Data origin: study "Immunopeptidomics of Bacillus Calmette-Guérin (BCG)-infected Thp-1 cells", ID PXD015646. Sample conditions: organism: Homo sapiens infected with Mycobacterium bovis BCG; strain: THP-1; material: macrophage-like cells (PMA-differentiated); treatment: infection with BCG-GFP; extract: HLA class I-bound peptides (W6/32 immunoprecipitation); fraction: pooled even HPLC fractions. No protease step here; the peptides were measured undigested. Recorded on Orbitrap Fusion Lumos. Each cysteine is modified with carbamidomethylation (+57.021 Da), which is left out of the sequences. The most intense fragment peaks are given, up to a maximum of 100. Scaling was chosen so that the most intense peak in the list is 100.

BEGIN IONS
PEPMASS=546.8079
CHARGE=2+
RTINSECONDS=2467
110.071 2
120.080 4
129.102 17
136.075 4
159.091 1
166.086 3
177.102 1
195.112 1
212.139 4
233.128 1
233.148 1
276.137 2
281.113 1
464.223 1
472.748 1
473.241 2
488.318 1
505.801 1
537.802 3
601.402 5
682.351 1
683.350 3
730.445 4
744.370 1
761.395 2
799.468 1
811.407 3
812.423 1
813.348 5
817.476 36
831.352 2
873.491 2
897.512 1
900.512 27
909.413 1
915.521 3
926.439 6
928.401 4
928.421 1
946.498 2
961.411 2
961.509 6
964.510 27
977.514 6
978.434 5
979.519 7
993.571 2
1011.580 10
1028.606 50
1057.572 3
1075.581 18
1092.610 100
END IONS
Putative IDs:
1. KM[Oxidation]SELRVTL [0.99]
Formula: C46H85N13O15S | Theoretical neutral mass: 1091.6009 Da | Mass error: +0.3 ppm | Intensity explained: 56% | Bond coverage: 8 of 8 | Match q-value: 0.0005 | Order taken from the database: none
Fragment annotation: 212.139 -> b2-CH4SO, 233.148 -> y2, 276.137 -> b2, 472.748 -> b8-NH3++, 488.318 -> y4, 537.802 -> prec-H2O++, 601.402 -> y5, 730.445 -> y6, 744.370 -> b6-NH3, 761.395 -> b6, 799.468 -> y7-H2O, 817.476 -> y7, 897.512 -> b8-CH4SO, 900.512 -> y8-CH4SO, 946.498 -> y8-H2O, 961.509 -> b8, 964.510 -> y8, 1092.610 -> prec